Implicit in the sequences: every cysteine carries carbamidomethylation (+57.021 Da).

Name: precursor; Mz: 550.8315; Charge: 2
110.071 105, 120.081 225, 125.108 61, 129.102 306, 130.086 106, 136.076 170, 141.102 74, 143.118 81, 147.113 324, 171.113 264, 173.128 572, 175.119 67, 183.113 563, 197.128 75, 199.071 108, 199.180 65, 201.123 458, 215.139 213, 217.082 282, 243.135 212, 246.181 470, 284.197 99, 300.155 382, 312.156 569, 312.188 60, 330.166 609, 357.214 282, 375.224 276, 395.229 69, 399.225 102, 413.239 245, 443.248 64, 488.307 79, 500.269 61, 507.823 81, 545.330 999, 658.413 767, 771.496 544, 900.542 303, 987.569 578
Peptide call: LSELLGIEVK, 0.99
Elemental formula: C50H89N11O16
Mass error: -0.4 ppm
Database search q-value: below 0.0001
Protein match: Phosphoglycerate kinase (A0A3Q7HGJ9)
Location: 566-575
Species: Solanum lycopersicum
Neutral mass: 1099.648 Da
Residues whose order the peaks leave open: none
Fragment annotation:
147.113	y1
246.181	y2
375.224	y3
488.307	y4
545.330	y5
658.413	y6
771.496	y7
900.542	y8
987.569	y9
201.123	b2
330.166	b3
443.248	b4
129.102	y1-H2O
130.086	y1-NH3
357.214	y3-H2O
183.113	b2-H2O
312.156	b3-H2O
173.128	a2
143.118	int. LG-CO
171.113	int. LG
199.071	int. SE-H2O
215.139	int. EL-CO
217.082	int. SE
243.135	int. EL
284.197	int. LLG
300.155	int. GIE
399.225	int. GIEV
413.239	int. ELLG

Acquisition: Sample organism: Solanum lycopersicum. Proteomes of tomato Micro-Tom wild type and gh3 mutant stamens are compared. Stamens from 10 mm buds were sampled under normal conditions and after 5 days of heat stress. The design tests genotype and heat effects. Sample conditions: strain: Micro-Tom; material: stamens from 10 mm floral buds. Enzyme: trypsin. Instrument = Q Exactive.